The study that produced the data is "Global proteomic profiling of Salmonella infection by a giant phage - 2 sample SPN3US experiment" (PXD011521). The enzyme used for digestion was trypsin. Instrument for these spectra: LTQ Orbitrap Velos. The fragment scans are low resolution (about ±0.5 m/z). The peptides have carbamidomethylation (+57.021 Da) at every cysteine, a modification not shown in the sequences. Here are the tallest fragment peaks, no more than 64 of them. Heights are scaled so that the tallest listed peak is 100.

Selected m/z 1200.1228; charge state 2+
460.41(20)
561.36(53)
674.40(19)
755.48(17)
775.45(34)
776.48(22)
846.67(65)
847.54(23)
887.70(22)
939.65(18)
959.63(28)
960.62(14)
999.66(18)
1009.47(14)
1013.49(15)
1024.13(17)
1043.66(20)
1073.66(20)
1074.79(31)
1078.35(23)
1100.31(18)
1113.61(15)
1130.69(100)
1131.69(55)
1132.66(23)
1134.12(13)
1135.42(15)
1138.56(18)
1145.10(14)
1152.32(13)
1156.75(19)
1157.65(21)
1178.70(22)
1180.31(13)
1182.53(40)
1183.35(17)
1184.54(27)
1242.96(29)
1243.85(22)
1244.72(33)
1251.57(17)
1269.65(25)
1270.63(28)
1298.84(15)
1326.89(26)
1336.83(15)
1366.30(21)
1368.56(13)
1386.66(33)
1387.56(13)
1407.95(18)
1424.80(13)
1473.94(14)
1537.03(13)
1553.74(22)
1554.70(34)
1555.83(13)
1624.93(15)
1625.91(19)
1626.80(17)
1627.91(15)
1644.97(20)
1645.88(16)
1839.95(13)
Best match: ANEVDLLEEE[+14.0157]LGNLATLTDVVK
P(correct): 75%
Could also be: ANEVDLLE[+14.0157]EELGNLATLTDVVK (prob. 5%); ANEVDLLEE[+14.0157]ELGNLATLTDVVK (prob. 5%)
The site of the modification is ambiguous.
Neutral mass: 2398.231 Da
Assignments, assuming the first: 460.41 is y(4); 561.36 is y(5); 674.40 is y(6); 775.45 is y(7); 846.67 is y(8); 959.63 is y(9); 1073.66 is y(10); 1130.69 is y(11); 1386.66 is y(13); 1644.97 is y(15); 755.48 is b(7); 1013.49 is b(9); 1156.75 is b(10); 1269.65 is b(11); 1553.74 is b(14); 1624.93 is b(15); 1113.61 is y(11)-17; 1138.56 is b(10)-18; 1251.57 is b(11)-18; 776.48 is y(7) iso1; 847.54 is y(8) iso1; 960.62 is y(9) iso1; 1131.69 is y(11) iso1; 1387.56 is y(13) iso1; 1645.88 is y(15) iso1